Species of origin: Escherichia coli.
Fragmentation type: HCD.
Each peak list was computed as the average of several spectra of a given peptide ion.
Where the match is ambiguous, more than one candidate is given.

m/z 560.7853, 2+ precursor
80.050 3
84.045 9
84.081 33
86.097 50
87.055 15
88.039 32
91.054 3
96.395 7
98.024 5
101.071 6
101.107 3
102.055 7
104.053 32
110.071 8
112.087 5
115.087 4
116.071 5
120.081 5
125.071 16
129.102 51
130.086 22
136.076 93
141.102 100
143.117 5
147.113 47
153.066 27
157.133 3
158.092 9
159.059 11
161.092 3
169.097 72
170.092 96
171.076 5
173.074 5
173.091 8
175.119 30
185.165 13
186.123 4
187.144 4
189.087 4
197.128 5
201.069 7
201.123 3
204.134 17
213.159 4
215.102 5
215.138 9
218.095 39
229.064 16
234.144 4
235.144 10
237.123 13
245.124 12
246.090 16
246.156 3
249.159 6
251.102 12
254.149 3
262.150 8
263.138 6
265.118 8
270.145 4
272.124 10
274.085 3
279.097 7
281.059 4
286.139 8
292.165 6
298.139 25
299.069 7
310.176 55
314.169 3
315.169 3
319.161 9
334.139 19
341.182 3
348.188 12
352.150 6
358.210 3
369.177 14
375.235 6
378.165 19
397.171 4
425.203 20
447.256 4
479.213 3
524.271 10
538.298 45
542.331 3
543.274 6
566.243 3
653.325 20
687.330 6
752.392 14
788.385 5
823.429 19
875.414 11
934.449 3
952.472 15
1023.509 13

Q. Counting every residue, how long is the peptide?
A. The peptide is 10 residues long.

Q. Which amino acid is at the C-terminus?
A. R = arginine.

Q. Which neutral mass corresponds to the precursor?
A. Take the m/z, subtract 1.00728, multiply what remains by 2, and you get 1119.556 Da.

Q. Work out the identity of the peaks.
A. y1 +R = 175.12, y2 +S = 262.15, y3 +I = 375.24, y4 +Y = 538.30, y5 +D = 653.33, y6 +V = 752.39, y7 +A = 823.43, y8 +E = 952.47, y9 +A = 1023.51, b2 +PA = 169.10, b3 +E = 298.14, b4 +A = 369.18, y1-NH3 = 158.09, y2-NH3 = 245.12, y3-NH3 = 358.21, a2 = 141.10, a3 = 270.15, a4 = 341.18, internal AEA = 272.12, internal AVD = 286.14, internal VDY = 378.17, internal DYIS = 479.21, immonium E-H2O = 84.05, immonium L/I = 86.10, immonium D = 88.04, immonium E = 102.06, immonium R-NH3 = 112.09, immonium Y = 136.08

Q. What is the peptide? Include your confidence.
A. PAEAVDYISR (confident)